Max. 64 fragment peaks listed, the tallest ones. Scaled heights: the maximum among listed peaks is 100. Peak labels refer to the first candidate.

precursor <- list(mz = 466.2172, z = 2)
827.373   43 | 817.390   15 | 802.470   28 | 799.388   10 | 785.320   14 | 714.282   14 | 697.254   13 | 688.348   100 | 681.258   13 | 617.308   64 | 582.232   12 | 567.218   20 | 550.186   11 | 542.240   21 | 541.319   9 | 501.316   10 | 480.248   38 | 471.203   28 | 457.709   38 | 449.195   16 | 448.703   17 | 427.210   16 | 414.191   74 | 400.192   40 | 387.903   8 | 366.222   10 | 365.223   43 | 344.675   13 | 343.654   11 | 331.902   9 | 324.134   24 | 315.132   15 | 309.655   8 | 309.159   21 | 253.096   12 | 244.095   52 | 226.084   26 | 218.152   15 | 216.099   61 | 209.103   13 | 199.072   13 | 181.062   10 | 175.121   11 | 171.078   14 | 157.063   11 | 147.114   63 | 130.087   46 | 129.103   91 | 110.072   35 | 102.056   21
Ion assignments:
y1 147.114
y2 218.152
y3 365.223
y4 480.248
y5 617.308
y5++ 309.159
y6 688.348
y6++ 344.675
y7 817.390
b2 244.095
b3 315.132
b5 567.218
b6 714.282
b7 785.320
y1-H2O 129.103
y1-NH3 130.087
y7-H2O 799.388
y7-H2O++ 400.192
b2-H2O 226.084
b5-NH3 550.186
b6-NH3 697.254
a2 216.099
precursor-NH3++ 457.709
internal-AH 209.103
internal-HD 253.096
internal-AHD 324.134
internal-AHDF 471.203
imm E 102.056
imm H 110.072
Peptide candidates:
1. NEAHDFAK, 90%
Error: +0.3 ppm; Bond coverage: 7 of 7; Measured neutral mass: 930.420 Da

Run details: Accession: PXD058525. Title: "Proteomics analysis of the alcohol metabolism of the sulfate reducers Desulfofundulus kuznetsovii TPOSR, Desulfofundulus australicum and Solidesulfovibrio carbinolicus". Label-free proteomics of sulfate-reducing bacteria grown on different alcohols as electron donors, with lactate as a non-alcohol control, to identify the alcohol dehydrogenases and aldehyde oxidoreductases used. Desulfofundulus kuznetsovii TPOSR was grown on methanol, ethanol, propanediols, butanol, pentanol and heptanol, with and without cobalt and vitamin B12. Desulfofundulus australicum and Solidesulfovibrio carbinolicus were grown on methanol, ethanol and lactate, in biological triplicates. Sample conditions: material: cells; genotype: wild type; treatment: electron donor: methanol; dose: 20 mM; medium: sulfate basal medium with cobalt and vitamin B12; time: mid-exponential phase. Digestion protease: trypsin. Precursors were fragmented using HCD; instrument: Orbitrap Exploris 480.